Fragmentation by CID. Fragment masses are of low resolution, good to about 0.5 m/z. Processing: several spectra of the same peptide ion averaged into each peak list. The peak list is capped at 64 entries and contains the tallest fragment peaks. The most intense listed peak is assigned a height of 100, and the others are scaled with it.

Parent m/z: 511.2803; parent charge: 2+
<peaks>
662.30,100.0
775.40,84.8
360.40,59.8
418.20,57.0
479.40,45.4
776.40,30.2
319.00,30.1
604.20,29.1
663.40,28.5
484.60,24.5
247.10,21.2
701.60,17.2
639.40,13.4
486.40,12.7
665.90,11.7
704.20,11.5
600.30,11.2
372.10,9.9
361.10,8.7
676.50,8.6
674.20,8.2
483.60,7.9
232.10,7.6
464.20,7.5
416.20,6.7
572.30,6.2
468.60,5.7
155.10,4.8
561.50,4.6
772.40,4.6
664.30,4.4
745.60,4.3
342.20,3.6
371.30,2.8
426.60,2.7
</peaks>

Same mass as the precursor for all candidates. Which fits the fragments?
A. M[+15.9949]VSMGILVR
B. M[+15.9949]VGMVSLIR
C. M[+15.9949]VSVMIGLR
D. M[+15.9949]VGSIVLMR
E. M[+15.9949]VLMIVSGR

E, M[+15.9949]VLMIVSGR. b and y ions matched in the spectrum: 2 for A, 2 for B, 2 for C, 2 for D and 8 for E.

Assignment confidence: high, 99%
Identified fragments:
  232.10 y2
  247.10 b2
  319.00 y3
  342.20 b3-H2O
  418.20 y4
  604.20 b5
  662.30 y6
  663.40 y6 13C
  772.40 b7-H2O
  775.40 y7
  776.40 y7 13C